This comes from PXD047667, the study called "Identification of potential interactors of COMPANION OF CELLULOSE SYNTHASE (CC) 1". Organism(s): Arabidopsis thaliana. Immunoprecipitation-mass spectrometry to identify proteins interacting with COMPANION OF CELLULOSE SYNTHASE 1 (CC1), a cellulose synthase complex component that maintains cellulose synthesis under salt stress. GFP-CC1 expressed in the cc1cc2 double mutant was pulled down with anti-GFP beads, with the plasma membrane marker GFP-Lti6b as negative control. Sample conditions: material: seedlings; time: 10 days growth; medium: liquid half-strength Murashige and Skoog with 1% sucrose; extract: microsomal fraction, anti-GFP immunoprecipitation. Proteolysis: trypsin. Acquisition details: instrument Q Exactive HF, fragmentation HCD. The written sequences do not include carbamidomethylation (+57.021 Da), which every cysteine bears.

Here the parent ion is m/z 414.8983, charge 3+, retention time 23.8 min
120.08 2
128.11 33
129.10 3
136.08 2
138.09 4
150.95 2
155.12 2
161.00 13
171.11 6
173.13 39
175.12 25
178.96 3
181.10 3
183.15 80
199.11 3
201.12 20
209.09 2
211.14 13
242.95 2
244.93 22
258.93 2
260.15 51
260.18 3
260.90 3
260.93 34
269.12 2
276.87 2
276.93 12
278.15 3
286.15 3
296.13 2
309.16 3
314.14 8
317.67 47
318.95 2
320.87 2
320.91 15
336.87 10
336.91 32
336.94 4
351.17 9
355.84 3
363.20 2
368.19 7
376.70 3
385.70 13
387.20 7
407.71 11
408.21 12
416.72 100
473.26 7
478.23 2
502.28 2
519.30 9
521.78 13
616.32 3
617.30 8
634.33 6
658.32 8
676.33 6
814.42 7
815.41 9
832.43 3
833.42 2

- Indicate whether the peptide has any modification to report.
  No, nothing to report.

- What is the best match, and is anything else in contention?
  VTPIPTDSTRR (0.99)

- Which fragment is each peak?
  171.11	int. TP-CO
173.13	a2
175.12	y1
181.10	int. TP-H2O
183.15	int. PI-CO
199.11	int. TP
201.12	b2
211.14	int. PI
260.15	y4++
296.13	int. PTD-H2O
309.16	y5-NH3++
314.14	int. PTD
317.67	y5++
368.19	y6++
407.71	y7-H2O++
408.21	y7-NH3++
416.72	y7++
473.26	y8++
502.28	y4-NH3
519.30	y4
521.78	y9++
616.32	y5-H2O
617.30	y5-NH3
634.33	y5
658.32	int. PTDSTR
814.42	y7-H2O
815.41	y7-NH3
832.43	y7

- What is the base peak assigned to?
  m/z 416.72 is labelled y7++, which refers to the last 7 residues (PTDSTRR), charge 2+.

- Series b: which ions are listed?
  b2.

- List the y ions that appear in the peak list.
  y1, y4, y5, y6, y7, y8 and y9.

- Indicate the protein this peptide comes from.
  Small ribosomal subunit protein uS11z (RPS14A, Q9SIH0), residues 131 to 141 (not unique: other genes encoding it, 6).